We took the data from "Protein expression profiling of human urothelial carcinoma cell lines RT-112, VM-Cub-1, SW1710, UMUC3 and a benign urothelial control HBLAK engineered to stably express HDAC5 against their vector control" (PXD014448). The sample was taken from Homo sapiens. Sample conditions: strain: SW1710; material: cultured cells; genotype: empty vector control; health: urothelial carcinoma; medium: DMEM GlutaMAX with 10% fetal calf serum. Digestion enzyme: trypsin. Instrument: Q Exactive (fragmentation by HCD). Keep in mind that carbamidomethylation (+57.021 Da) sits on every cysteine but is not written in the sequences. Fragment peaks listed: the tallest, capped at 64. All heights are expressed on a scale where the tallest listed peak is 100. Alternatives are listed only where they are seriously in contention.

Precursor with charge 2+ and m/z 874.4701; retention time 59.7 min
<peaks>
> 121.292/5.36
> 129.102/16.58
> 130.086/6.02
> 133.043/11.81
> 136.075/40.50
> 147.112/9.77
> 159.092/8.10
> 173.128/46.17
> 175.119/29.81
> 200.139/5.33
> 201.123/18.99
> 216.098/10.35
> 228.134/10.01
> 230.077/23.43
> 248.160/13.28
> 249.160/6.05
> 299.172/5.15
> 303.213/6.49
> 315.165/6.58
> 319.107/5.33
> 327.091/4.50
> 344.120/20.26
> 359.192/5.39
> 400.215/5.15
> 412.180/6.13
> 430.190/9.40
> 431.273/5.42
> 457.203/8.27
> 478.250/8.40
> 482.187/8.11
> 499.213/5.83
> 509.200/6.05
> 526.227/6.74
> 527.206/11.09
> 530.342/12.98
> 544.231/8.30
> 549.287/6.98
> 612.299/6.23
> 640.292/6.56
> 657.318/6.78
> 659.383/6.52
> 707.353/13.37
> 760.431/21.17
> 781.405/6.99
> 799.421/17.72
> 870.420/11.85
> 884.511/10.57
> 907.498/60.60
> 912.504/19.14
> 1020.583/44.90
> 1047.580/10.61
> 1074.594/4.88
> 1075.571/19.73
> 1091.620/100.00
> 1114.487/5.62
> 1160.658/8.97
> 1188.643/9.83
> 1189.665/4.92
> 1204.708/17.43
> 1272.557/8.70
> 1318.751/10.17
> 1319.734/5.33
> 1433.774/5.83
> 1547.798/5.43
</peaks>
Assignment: SINDNIAIFTEVQKR
Confidence: 99%
Also possible: none in contention
Theoretical neutral mass: 1746.9264 Da
Share of listed intensity explained: 61%
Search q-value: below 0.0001
Protein: Cytoskeleton-associated protein 4 (CKAP4, Q07065)
Order not shown by the fragments: S1-I2
Annotated peaks:
ion	m/z
a2	173.128
y1	175.119
IN-CO internal	200.139
b2	201.123
IN internal	228.134
ND internal	230.077
NIA internal	299.172
y2	303.213
b3	315.165
NDN internal	344.120
b4-H2O	412.180
b4	430.190
y3	431.273
INDN internal	457.203
b5-H2O	526.227
b5-NH3	527.206
y4	530.342
b5	544.231
b6-NH3	640.292
b6	657.318
y5	659.383
y6	760.431
y7	907.498
y8	1020.583
y9-NH3	1074.594
y9	1091.620
y10	1204.708
y11	1318.751
y12	1433.774
y13	1547.798